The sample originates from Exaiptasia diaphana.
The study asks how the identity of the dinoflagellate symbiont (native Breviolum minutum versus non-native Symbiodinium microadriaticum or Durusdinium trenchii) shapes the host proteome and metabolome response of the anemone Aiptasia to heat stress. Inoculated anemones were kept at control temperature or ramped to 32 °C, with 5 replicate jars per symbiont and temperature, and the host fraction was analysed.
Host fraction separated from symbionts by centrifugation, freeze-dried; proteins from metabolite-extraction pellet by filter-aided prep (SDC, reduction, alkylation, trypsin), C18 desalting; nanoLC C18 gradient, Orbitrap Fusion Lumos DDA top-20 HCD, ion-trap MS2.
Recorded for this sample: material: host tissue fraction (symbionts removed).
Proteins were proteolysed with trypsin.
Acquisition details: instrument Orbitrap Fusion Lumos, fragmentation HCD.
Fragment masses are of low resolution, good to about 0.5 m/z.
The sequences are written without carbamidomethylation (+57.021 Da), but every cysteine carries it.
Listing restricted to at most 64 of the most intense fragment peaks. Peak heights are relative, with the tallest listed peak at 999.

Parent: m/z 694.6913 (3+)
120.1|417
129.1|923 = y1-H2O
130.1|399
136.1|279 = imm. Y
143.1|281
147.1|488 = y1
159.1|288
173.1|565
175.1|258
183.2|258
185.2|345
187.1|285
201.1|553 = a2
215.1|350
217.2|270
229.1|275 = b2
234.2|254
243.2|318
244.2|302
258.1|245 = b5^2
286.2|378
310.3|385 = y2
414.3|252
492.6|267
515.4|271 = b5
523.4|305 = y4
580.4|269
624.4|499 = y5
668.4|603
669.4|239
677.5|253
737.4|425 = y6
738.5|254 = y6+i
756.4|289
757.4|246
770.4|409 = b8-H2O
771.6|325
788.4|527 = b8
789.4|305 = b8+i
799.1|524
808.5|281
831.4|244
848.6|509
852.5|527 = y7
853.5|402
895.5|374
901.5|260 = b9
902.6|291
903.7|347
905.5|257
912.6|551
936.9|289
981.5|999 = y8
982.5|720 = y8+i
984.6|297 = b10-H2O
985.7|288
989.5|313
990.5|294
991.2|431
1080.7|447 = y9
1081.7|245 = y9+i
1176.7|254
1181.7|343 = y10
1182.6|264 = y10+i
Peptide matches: {"IDKTGDGTITVEDLTNVYK": "99%"}
Modifications: none
Mass error: -0.4 ppm
Backbone bonds with an ion: 12 of 18
From protein: EF-hand domain-containing protein (A0A913YI27)
Species: Exaiptasia diaphana
Order taken from the database: I1-D2, K3-G5, D6-T8, N16-V17